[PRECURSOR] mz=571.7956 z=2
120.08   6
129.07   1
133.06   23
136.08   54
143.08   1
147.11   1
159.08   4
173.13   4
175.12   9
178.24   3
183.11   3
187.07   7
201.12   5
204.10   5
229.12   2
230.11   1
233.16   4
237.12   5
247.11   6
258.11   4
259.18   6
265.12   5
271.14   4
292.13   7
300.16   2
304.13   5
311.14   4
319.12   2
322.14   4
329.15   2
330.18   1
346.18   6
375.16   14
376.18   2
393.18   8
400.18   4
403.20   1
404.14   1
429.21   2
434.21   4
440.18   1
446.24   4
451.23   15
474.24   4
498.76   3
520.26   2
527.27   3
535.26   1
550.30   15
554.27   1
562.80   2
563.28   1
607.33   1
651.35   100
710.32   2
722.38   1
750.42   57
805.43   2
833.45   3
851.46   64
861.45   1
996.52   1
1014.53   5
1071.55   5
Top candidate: AGYTVTVFER
P(correct): 99%
Other contenders: none close
Elemental formula: C52H79N13O16
Monoisotopic mass: 1141.5768 Da
Precursor error: -0.1 ppm
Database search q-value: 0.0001
Order not fixed by the main ion series: F8-E9
Matched peaks: y5 at 651.35; y7 at 851.46; y6 at 750.42; imm(Y) at 136.08; y4 at 550.30; y3 at 451.23; b4-H2O at 375.16; y1 at 175.12; b4 at 393.18; b3 at 292.13; imm(F) at 120.08; YT-H2O internal at 247.11; GYT-H2O internal at 304.13; y8 at 1014.53; YT internal at 265.12; YT-CO internal at 237.12; y9 at 1071.55; TV internal at 201.12; b5-H2O at 474.24; TV-CO internal at 173.13; GYT internal at 322.14; y3-NH3 at 434.21; y9-H2O++ at 527.27; y8-H2O++ at 498.76; TV-H2O internal at 183.11; y7-H2O at 833.45; parent-H2O++ at 562.80; parent-NH3++ at 563.28; y8-H2O at 996.52; b2 at 129.07

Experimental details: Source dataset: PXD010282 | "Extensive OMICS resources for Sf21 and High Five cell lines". Species in the dataset: Spodoptera frugiperda and Trichoplusia ni. Conditions of this sample: strain: High Five; material: cells; extract: tryptic peptides, high pH reversed-phase prefractionated; method: MaxQuant Andromeda peak list, HCD FTMS. The digest was prepared with trypsin. Fragment m/z values are singly charged equivalents where a charge could be assigned, and as recorded otherwise.